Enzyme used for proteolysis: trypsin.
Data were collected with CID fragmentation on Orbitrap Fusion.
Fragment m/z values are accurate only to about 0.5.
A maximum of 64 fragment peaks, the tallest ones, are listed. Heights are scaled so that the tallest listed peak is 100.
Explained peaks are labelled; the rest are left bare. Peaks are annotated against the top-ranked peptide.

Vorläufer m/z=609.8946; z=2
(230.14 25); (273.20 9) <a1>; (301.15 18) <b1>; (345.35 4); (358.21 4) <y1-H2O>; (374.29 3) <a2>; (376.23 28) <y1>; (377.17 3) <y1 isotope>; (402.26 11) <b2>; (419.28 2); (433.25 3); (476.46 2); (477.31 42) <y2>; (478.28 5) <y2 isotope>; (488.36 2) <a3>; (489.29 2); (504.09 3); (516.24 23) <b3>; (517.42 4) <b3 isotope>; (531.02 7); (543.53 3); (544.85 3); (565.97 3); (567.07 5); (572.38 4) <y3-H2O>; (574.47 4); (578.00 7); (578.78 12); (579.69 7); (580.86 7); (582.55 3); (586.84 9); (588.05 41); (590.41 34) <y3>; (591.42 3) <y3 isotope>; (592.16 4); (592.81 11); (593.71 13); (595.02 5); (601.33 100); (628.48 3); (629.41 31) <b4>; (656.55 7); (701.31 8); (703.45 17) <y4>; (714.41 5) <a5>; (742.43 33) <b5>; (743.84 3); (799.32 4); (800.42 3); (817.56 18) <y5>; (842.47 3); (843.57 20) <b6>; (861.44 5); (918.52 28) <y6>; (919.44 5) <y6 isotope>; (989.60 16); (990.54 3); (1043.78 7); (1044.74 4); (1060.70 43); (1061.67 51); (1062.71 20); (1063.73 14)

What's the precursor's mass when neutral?
Applying (m/z − 1.00728) × 2 yields 1217.775 Da.

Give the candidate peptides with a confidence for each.
[TMT6plex]-ATNLITK[TMT6plex]
Confidence: 99%